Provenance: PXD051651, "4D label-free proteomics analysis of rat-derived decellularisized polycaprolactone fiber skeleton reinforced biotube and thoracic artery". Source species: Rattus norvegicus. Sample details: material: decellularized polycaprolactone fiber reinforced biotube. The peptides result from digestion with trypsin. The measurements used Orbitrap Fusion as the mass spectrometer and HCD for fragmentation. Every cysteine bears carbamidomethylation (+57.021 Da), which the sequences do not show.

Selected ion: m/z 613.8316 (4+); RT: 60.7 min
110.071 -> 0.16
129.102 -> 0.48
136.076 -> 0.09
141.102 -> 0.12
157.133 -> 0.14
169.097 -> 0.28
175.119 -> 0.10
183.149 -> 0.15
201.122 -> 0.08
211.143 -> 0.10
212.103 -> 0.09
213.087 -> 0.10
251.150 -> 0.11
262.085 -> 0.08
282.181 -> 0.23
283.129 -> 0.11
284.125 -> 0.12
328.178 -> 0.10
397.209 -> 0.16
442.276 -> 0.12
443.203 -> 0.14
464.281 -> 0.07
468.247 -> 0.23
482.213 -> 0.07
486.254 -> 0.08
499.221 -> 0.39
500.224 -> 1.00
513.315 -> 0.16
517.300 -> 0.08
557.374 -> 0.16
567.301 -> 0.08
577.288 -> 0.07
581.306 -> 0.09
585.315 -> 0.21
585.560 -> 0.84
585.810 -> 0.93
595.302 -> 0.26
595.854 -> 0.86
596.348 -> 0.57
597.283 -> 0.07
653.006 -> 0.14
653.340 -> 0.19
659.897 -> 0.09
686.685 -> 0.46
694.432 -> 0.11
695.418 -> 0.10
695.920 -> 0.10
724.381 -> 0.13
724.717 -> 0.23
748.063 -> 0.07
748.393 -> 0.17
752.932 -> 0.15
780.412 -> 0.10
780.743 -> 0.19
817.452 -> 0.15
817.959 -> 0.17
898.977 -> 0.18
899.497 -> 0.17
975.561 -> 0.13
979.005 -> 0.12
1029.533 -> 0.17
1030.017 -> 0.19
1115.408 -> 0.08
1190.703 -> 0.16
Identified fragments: 110.071 is imm(H), 136.076 is imm(Y), 175.119 is y(1), 183.149 is a(2), 211.143 is b(2), 282.181 is b(3), 557.374 is y(5), 585.560 is y(21)^4, 585.810 is y(21)^4 13C, 595.854 is y(11)^2, 653.006 is y(17)^3, 653.340 is y(17)^3 13C, 659.897 is y(12)^2, 686.685 is y(18)^3, 694.432 is y(6), 695.418 is y(13)^2, 695.920 is y(13)^2 13C, 724.381 is y(19)^3, 724.717 is y(19)^3 13C, 748.063 is y(20)^3, 748.393 is y(20)^3 13C, 752.932 is y(14)^2, 780.412 is y(21)^3, 780.743 is y(21)^3 13C, 817.452 is y(15)^2, 817.959 is y(15)^2 13C, 898.977 is y(16)^2, 979.005 is y(17)^2, 1029.533 is y(18)^2, 1190.703 is y(11)
Leading candidate: LPAITCYEDAKPGLQTHGVIIR, probability 99%
Modified residues: only the fixed ones
Formula: C109H178N30O32S
Monoisotopic mass: 2451.2944 Da
Intensity explained: 52%
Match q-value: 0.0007
Neutral mass: 2451.297 Da